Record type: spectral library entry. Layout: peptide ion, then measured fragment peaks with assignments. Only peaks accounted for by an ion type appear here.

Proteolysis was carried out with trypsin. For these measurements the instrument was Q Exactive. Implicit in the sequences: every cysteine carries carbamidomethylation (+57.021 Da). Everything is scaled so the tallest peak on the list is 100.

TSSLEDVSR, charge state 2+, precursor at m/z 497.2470
161.091: 53 [a_2]
171.076: 26 [b_2-H2O]
173.128: 32 [int SL-CO]
175.118: 60 [y_1]
183.112: 31 [int SL-H2O]
189.086: 30 [b_2]
201.123: 24 [int SL]
243.133: 13 [int LE]
258.108: 30 [b_3-H2O]
262.150: 18 [y_2]
361.219: 40 [y_3]
476.245: 46 [y_4]
605.287: 77 [y_5]
718.372: 40 [y_6]
805.401: 100 [y_7]
892.427: 20 [y_8]
Confidence in the match: firm